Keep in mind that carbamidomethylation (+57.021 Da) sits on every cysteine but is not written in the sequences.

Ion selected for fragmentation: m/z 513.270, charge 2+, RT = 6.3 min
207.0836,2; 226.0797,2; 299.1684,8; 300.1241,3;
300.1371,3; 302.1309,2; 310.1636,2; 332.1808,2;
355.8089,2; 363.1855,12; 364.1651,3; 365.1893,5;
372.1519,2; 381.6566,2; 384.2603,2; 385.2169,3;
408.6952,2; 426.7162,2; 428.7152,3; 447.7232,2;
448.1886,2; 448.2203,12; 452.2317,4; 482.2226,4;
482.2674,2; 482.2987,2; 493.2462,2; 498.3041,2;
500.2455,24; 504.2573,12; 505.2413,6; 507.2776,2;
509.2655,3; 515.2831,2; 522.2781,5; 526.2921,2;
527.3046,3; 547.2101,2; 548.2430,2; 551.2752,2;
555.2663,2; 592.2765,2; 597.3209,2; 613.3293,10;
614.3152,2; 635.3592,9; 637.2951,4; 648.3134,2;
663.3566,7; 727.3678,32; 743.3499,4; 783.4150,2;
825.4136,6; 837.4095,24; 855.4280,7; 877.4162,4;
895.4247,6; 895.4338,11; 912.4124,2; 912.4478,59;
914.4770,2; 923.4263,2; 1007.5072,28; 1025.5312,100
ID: LGQNIHSEK (confident, 99%)
PTMs: none
Calculated mass: 1024.5302 Da
Cleavages seen: 6 of 8
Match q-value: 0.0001
Source protein: Vacuolar protein sorting-associated protein 5 (VPS5, Q92331)
Neutral mass: 1024.525 Da
Annotated peaks:
| m/z | ion |
|---|---|
| 299.1684 | b3 |
| 332.1808 | b6++ |
| 363.1855 | y3 |
| 365.1893 | internal-NIH |
| 447.7232 | y8-H2O++ |
| 448.2203 | y8-NH3++ |
| 493.2462 | internal-QNIH |
| 498.3041 | a5 |
| 500.2455 | y4 |
| 504.2573 | p-H2O++ |
| 509.2655 | b5-NH3 |
| 526.2921 | b5 |
| 613.3293 | y5 |
| 635.3592 | a6 |
| 663.3566 | b6 |
| 727.3678 | y6 |
| 837.4095 | y7-H2O |
| 855.4280 | y7 |
| 895.4247 | y8-NH3 |
| 912.4478 | y8 |
| 1025.5312 | p |

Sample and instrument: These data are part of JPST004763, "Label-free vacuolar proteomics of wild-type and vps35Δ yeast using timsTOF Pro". Sample source (organism): Saccharomyces cerevisiae. Recorded for this sample: strain: BY4741; material: isolated vacuoles; genotype: vps35 deletion; time: stationary phase. Enzyme: trypsin. For these measurements the instrument was timsTOF Pro.